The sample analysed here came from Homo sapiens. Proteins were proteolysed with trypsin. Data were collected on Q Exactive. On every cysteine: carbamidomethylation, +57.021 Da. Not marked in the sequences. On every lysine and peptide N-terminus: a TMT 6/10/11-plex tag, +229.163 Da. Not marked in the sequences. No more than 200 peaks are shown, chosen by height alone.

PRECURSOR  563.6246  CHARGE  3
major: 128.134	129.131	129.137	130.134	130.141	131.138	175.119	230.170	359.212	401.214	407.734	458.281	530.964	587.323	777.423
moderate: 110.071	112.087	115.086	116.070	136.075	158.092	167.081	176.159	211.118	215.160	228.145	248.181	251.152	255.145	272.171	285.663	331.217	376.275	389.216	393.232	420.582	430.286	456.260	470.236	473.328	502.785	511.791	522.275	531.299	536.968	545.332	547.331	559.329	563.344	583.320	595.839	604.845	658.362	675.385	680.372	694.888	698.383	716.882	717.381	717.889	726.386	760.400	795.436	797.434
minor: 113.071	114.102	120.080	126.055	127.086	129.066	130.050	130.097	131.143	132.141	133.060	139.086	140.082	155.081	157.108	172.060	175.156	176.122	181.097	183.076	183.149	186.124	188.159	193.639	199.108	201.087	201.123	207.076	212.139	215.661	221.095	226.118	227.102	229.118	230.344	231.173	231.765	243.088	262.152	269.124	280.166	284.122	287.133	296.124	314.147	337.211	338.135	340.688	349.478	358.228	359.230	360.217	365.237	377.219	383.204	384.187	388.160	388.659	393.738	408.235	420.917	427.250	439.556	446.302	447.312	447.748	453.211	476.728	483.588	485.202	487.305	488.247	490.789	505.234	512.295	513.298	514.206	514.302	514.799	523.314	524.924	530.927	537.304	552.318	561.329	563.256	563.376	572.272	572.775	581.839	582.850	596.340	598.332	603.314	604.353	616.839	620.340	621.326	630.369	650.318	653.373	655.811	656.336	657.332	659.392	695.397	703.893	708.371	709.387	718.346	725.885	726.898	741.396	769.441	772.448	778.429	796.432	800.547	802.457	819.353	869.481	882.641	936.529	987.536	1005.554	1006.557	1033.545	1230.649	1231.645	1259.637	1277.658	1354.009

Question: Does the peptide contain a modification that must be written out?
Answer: Yes. What should be reported: phosphorylation on S9.

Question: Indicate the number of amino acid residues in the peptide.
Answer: Its length is 12 residues.

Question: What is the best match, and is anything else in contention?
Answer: EVEARPPLS(+79.97)PER
Chance of being right: 99%
Alternatives: none

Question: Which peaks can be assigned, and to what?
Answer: y1 = 175.119, y3 = 401.214, b1 = 359.212, b2 = 458.281, b3 = 587.323, b4 = 658.362, b5(2+) = 407.734, b6(2+) = 456.260, b8(2+) = 561.329, y1-H2O = 157.108, y1-NH3 = 158.092, y2-NH3 = 287.133, y3-H2O = 383.204, y3-NH3 = 384.187, y4-H3PO4 = 470.236, y5-H3PO4 = 583.320, y6-H3PO4 = 680.372, y6-H3PO4(2+) = 340.688, y7-H3PO4 = 777.423, y7-H3PO4(2+) = 389.216, y9-H3PO4(2+) = 502.785, y11-H3PO4(2+) = 616.839, b5-NH3 = 797.434, b6-NH3(2+) = 447.748, b8-H2O(2+) = 552.318, b9-H3PO4(2+) = 595.839, a1 = 331.217, a2 = 430.286, a3 = 559.329, a4 = 630.369, p-H3PO4(3+) = 530.964, int. EA-H2O = 183.076, int. PE-CO = 199.108, int. EA = 201.087, int. VE-CO = 201.123, int. PE = 227.102, int. AR = 228.145, int. VE = 229.118, imm R-NH3 = 112.087, whole tag = 230.170, reporter ion = 128.134, reporter ion = 129.131, reporter ion = 129.137, reporter ion = 130.134, reporter ion = 130.141, reporter ion = 131.138, reporter ion = 131.143, reporter ion isotope = 132.141, y1 isotope = 176.122, whole tag isotope = 231.173, b1 isotope = 360.217, b5(2+) isotope = 408.235, p-H3PO4(3+) isotope = 531.299, b9-H3PO4(2+) isotope = 596.340, y7-H3PO4 isotope = 778.429

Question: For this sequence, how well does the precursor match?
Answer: The m/z should be 563.6239 in theory, so the error is +1.3 ppm.

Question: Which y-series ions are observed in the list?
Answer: y1 and y3.

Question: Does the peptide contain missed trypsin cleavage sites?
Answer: Zero missed sites.

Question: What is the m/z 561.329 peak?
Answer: The ion b8(2+) accounts for m/z 561.329: the first 8 residues (EVEARPPL), charge 2+.